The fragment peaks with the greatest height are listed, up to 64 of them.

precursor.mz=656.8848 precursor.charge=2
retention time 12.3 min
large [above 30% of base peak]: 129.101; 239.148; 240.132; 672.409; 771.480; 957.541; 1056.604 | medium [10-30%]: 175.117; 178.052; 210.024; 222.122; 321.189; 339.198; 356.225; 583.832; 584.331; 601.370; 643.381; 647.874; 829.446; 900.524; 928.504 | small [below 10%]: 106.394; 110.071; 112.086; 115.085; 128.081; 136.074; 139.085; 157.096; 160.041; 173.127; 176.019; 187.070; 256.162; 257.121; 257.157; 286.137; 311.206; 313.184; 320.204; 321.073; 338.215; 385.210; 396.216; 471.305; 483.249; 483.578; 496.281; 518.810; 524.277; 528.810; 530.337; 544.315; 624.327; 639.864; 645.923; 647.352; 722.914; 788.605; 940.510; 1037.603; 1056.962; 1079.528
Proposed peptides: {"QKVGEVAANIRK": 0.99}
Elemental formula: C56H101N19O17
Theoretical neutral mass: 1311.7623 Da
Matched intensity: 70%
Backbone bonds with an ion: 8 of 11
Protein match: Large ribosomal subunit protein uL6 (rplF, P46786)
Residues: 140-151
Stretches of unproven order: Q1-K2, N9-R11
Peaks accounted for:
530.337: y4
601.370: y5 +A
672.409: y6 +A
771.480: y7 +V
900.524: y8 +E
957.541: y9 +G
1056.604: y10 +V
528.810: y10 2+
257.157: b2 +QK
356.225: b3 +V
321.189: b6 2+ +GEV
583.832: b11 2+
129.101: y1-H2O
940.510: y9-NH3
584.331: y11-NH3 2+
239.148: b2-H2O
240.132: b2-NH3
338.215: b3-H2O
339.198: b3-NH3
396.216: b4-NH3
524.277: b5-H2O
624.327: b6-NH3
647.874: parent-H2O 2+
157.096: int(VG)
187.070: int(GE)
257.121: int(AAN)
286.137: int(VGE)
112.086: immonium R-NH3

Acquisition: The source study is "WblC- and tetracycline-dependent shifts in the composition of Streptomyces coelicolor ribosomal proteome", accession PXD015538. In terms of species, the sample is from Streptomyces coelicolor A3(2). Recorded for this sample: strain: A3(2); material: 70S ribosome fraction; genotype: wblC deletion mutant; treatment: tetracycline; dose: 0.25 µg/ml; time: 2 h. Proteins were digested with trypsin. Precursors were fragmented using HCD; instrument: Q Exactive.